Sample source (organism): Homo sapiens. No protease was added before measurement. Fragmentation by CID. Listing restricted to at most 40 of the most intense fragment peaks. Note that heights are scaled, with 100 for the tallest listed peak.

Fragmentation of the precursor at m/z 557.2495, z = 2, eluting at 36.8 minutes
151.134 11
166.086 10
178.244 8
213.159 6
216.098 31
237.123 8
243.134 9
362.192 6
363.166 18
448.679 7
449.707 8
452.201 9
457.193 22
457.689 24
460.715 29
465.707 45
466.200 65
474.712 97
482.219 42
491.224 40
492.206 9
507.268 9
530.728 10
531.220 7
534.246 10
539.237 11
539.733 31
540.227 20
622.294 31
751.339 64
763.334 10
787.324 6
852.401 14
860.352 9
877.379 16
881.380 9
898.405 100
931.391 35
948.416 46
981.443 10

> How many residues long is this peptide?
Number of residues: 9.

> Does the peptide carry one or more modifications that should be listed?
No, there is none to report.

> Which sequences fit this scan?
TNFEDRNAF (firm)

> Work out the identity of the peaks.
| m/z | ion |
|---|---|
| 166.086 | y1 |
| 237.123 | y2 |
| 507.268 | y4 |
| 622.294 | y5 |
| 751.339 | y6 |
| 898.405 | y7 |
| 449.707 | y7(2+) |
| 216.098 | b2 |
| 363.166 | b3 |
| 492.206 | b4 |
| 763.334 | b6 |
| 877.379 | b7 |
| 948.416 | b8 |
| 474.712 | b8(2+) |
| 881.380 | y7-NH3 |
| 860.352 | b7-NH3 |
| 931.391 | b8-NH3 |
| 465.707 | b8-H2O(2+) |
| 466.200 | b8-NH3(2+) |

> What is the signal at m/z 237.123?
m/z 237.123 is labelled y2, which refers to the last 2 residues (AF), charge 1+.

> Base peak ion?
You are looking at y7 at m/z 898.405, which corresponds to the last 7 residues (FEDRNAF), charge 1+.